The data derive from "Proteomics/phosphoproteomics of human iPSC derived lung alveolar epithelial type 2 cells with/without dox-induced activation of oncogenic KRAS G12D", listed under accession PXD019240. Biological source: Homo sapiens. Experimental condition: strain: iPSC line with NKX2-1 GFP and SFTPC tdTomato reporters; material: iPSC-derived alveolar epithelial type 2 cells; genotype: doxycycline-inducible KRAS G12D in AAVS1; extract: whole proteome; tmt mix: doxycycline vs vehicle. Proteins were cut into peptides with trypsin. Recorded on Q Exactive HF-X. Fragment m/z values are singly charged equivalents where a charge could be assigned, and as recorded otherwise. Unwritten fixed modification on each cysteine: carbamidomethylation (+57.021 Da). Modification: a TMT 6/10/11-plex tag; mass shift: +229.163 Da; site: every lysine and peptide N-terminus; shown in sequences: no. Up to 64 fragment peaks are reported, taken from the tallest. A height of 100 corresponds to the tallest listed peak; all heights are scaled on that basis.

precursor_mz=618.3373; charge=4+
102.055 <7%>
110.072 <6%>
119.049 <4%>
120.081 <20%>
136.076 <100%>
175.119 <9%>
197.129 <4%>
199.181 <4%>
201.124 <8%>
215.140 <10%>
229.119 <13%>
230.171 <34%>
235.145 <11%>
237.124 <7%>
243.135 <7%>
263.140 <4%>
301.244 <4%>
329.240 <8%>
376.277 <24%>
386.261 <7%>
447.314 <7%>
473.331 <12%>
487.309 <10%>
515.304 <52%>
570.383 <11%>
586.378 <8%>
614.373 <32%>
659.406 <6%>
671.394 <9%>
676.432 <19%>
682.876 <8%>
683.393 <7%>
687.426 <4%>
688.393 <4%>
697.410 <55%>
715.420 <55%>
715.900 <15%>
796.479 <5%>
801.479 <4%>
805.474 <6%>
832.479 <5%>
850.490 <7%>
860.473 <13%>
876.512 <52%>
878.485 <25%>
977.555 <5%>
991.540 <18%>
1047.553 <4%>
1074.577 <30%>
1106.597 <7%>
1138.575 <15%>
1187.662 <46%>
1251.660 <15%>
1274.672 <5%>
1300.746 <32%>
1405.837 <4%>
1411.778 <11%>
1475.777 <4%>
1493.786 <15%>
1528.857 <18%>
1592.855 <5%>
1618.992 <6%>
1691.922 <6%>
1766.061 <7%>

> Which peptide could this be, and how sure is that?
VGEVTYVELLM[+15.9949]DAEGKSR
Confidence: very strong

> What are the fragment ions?
- 102.06: immonium E
- 136.08: immonium Y
- 175.12: y1
- 201.12: internal-VT
- 215.14: internal-EL-CO
- 229.12: internal-EV
- 230.17: whole tag
- 235.15: internal-YV-CO
- 243.14: internal-EL
- 263.14: internal-YV
- 301.24: a1
- 329.24: b1
- 386.26: b2
- 487.31: a3
- 515.30: b3
- 586.38: a4
- 614.37: b4
- 659.41: y4-NH3
- 676.43: y4
- 682.88: y10++
- 687.43: a5
- 697.41: b5-H2O
- 715.42: b5
- 805.47: y5
- 850.49: a6
- 860.47: b6-H2O
- 876.51: y6
- 878.49: b6
- 977.56: b7
- 991.54: y7
- 1074.58: y8-CH4SO
- 1106.60: b8
- 1138.58: y8
- 1187.66: y9-CH4SO
- 1251.66: y9
- 1300.75: y10-CH4SO
- 1475.78: y11-H2O
- 1493.79: y11
- 1528.86: y12-CH4SO
- 1592.86: y12
- 1691.92: y13-CH4SO

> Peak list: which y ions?
y1, y4, y5, y6, y7, y8, y9, y10, y11 and y12.

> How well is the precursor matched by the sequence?
Referenced to the computed m/z of 618.3370, the error is +0.4 ppm.

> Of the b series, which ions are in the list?
b1, b2, b3, b4, b5, b6, b7 and b8.

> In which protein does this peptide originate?
Heterogeneous nuclear ribonucleoprotein M (HNRNPM, P52272), residues 95 to 112.